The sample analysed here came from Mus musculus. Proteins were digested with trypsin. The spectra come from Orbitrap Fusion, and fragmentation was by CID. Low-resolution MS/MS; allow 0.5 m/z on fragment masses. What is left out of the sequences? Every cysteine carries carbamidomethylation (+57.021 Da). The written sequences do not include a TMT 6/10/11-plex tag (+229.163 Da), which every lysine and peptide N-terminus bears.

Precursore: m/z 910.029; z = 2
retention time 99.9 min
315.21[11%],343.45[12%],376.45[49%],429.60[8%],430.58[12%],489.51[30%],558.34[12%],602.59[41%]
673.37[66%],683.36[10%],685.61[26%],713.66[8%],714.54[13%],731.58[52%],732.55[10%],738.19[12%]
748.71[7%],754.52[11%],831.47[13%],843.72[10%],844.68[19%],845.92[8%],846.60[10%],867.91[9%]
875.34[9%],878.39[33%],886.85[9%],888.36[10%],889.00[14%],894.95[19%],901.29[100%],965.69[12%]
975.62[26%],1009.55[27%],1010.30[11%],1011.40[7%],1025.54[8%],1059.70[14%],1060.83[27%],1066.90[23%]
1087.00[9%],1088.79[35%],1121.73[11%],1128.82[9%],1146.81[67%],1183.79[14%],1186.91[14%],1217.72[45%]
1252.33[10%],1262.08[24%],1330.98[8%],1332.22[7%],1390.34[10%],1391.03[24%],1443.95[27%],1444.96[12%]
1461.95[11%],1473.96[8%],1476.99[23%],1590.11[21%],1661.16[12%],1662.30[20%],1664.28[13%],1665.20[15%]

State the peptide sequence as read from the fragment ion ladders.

Charge 2+ and m/z 910.029 put the neutral mass of the precursor at 1818.043 Da.

y series from the C-terminal end, starting value H2O + H+ (19.018):
y1 376.45: +357.43 = K(+229.16)
y2 489.51: +113.06 = L/I
y3 602.59: +113.08 = L/I
y4 731.58: +128.99 = E
y5 844.68: +113.10 = L/I
y7 1059.70: +215.02 = a gap, perhaps N + T, or Q + S
y8 1146.81: +87.11 = S
y 1476.99: +330.18 = residues left unassigned
Last y -> MH+ (whole peptide): 342.06 = L/I with the terminal +229.16

Reading the b ions from the N-terminus, with a proton (1.007) as the start:
b1 343.45: +342.44 = L/I with the terminal +229.16
b3 558.34: +214.89 = a gap, perhaps N + T, or Q + S
b4 673.37: +115.03 = D
b 975.62: +302.25 = residues left unassigned
b 1088.79: +113.17 = L/I
b 1217.72: +128.93 = E
b 1330.98: +113.26 = L/I
b 1443.95: +112.97 = L/I
From the final b ion to the whole peptide (MH+ minus water): 357.09 = K(+229.16)

That gives L[214.89 Da]DS[215.02 Da]LELLK; these steps do not settle the rest. L = Leu or Ile.

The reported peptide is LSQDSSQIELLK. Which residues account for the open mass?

214.89 = SQ (calculated 215.091)
215.02 = SQ (calculated 215.091)
The peptide's calculated mass is 1818.050 Da.

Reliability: high
Identified fragments: 901.29 (parent-H2O 2+), 1146.81 (y8), 673.37 (b4), 731.58 (y4), 376.45 (y1), 1217.72 (b9), 602.59 (y3), 1088.79 (b8), 489.51 (y2), 1443.95 (b11), 975.62 (b7), 1476.99 (y11), 844.68 (y5), 1059.70 (y7), 714.54 (y4-NH3), 343.45 (b1), 1444.96 (b11 M+1), 558.34 (b3), 1128.82 (y8-H2O), 713.66 (y4-H2O), 1330.98 (b10)